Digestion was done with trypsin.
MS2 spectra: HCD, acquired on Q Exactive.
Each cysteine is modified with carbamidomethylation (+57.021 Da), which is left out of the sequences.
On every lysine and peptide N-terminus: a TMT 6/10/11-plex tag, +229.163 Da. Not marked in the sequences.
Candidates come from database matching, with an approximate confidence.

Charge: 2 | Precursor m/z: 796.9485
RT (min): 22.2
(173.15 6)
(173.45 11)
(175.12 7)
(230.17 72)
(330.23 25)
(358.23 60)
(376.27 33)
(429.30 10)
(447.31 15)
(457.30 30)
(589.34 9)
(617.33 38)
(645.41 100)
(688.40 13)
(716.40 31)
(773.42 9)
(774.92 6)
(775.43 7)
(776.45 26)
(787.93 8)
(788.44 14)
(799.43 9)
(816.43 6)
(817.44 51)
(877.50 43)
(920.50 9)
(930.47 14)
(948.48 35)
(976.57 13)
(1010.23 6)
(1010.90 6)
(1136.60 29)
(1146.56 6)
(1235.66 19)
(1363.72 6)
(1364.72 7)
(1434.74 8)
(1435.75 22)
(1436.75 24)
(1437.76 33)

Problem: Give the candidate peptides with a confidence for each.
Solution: QVCVTMPTAK (0.99)

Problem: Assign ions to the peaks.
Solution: 376.27 y1, 447.31 y2, 645.41 y4, 776.45 y5, 877.50 y6, 976.57 y7, 1136.60 y8, 1235.66 y9, 358.23 b1, 457.30 b2, 617.33 b3, 716.40 b4, 817.44 b5, 948.48 b6, 799.43 b5-H2O, 930.47 b6-H2O, 330.23 a1, 429.30 a2, 589.34 a3, 688.40 a4, 787.93 p-H2O++, 788.44 p-NH3++, 230.17 cleaved tag

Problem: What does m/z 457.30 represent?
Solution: m/z: 457.30 | Ion: b2 | Description: the first 2 residues (QV), charge 1+

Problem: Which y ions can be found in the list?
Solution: y1, y2, y4, y5, y6, y7, y8 and y9.